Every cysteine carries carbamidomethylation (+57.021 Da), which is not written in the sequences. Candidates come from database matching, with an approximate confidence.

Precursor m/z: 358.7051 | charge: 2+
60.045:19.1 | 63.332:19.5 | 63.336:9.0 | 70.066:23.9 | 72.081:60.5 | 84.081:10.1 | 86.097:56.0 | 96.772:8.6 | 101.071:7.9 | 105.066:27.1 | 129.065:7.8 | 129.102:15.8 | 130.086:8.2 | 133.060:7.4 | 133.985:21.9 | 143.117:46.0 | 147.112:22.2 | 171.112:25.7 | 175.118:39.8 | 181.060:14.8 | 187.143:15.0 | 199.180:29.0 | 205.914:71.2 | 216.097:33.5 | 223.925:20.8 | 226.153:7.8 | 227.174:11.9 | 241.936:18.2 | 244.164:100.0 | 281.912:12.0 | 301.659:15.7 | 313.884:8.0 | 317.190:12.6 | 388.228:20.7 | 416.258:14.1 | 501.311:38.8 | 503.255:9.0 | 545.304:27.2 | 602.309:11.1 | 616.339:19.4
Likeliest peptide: SQLAAAR (strong, 90%)
Formula: C29H53N11O10
Calculated mass: 715.3977 Da
Intensity explained: 24%
Bond coverage: 4 of 6
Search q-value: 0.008
Peaks accounted for:
175.12	y1
317.19	y3
388.23	y4
501.31	y5
216.10	b2
60.05	a1
86.10	imm L/I
101.07	imm Q

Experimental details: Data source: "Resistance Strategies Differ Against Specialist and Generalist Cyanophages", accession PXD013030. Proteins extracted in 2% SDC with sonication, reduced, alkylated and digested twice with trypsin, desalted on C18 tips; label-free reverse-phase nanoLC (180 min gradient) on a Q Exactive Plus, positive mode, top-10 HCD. Sample details: organism: Synechococcus; treatment: cyanophage infection. Protein digestion was performed with trypsin. Which fragmentation method? HCD.